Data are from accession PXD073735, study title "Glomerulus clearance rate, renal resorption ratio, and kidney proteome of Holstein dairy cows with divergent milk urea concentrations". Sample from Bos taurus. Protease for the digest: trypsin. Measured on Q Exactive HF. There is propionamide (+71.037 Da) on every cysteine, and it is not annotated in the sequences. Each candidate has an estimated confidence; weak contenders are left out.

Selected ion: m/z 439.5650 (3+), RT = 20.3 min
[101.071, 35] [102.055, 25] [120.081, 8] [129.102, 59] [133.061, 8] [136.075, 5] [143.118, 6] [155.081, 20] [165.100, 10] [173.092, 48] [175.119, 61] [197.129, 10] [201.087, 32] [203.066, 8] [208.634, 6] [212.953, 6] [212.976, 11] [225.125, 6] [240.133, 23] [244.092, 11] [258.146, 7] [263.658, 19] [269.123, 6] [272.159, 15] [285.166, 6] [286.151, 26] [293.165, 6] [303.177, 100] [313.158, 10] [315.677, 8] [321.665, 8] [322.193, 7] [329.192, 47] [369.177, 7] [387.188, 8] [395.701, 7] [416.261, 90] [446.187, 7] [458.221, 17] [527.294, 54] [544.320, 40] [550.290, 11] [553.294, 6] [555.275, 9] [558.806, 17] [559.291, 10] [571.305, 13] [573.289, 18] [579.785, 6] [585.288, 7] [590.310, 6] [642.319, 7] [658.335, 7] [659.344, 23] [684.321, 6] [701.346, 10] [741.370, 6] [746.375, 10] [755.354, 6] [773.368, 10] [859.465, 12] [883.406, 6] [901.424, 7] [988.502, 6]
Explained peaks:
m/z 175.119: y1 +R
m/z 303.177: y2 +Q
m/z 416.261: y3 +I
m/z 208.634: y3^2
m/z 544.320: y4 +Q
m/z 659.344: y5 +D
m/z 746.375: y6 +S
m/z 859.465: y7 +L
m/z 988.502: y8 +E
m/z 558.806: y9^2 +K
m/z 201.087: b2 +AE
m/z 458.221: b4 +KE
m/z 571.305: b5 +L
m/z 658.335: b6 +S
m/z 773.368: b7 +D
m/z 387.188: b7^2
m/z 901.424: b8 +Q
m/z 285.166: y2-H2O
m/z 286.151: y2-NH3
m/z 527.294: y4-NH3
m/z 642.319: y5-NH3
m/z 321.665: y5-NH3^2
m/z 550.290: y9-NH3^2
m/z 553.294: b5-H2O
m/z 755.354: b7-H2O
m/z 883.406: b8-H2O
m/z 173.092: a2
m/z 203.066: int SD
m/z 240.133: int EK-H2O
m/z 244.092: int DQ
m/z 258.146: int EK
m/z 101.071: imm Q
m/z 102.055: imm E
Assignment: AEKELSDQIQR
Est. probability: 99%
Molecular formula: C54H93N17O21; Theoretical neutral mass: 1315.6732 Da; Error: -0.0 ppm; Share of listed intensity explained: 67%; Backbone bonds with an ion: 9 of 10; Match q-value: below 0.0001; Organism: Bos taurus